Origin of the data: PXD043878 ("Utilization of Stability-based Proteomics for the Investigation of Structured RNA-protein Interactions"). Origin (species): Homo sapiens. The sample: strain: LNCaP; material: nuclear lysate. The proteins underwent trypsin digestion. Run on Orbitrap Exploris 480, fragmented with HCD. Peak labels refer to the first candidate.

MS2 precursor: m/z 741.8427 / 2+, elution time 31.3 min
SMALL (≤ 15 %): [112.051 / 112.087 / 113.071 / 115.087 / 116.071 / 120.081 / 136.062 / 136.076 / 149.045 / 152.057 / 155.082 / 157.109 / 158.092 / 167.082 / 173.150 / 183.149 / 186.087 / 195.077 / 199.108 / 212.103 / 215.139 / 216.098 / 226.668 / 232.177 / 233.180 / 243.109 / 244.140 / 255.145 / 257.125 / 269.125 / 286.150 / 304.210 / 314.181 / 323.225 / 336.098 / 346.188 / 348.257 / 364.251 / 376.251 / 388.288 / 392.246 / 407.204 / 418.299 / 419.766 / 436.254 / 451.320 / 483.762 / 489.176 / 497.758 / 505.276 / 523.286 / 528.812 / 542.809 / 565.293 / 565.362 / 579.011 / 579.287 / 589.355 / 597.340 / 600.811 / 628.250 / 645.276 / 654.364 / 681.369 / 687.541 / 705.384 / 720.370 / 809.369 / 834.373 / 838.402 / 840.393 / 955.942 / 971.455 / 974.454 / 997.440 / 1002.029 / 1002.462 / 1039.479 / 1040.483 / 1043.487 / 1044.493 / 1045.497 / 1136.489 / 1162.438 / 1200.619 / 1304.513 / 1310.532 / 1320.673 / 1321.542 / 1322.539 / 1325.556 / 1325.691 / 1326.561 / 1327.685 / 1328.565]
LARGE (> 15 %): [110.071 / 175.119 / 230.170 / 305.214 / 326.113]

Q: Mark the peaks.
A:
- y1 +R, 175.119
- y2 +C(triox), 326.113
- y3 +Y, 489.176
- y4 +R, 645.276
- b1 +(tmtpro)-S, 392.246
- b2 +M, 523.286
- b4 +WE, 838.402
- b5++ +R, 497.758
- b6++ +Y, 579.287
- y1-H2O, 157.109
- y1-NH3, 158.092
- y4-NH3, 628.250
- b2-H2O, 505.276
- a1, 364.251
- a3, 681.369
- Imm-R-NH3, 112.087
- Imm-Y, 136.076
- tag ion, 305.214

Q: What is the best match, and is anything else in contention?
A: (tmtpro)-SMWERYC(triox)R - strong, 90%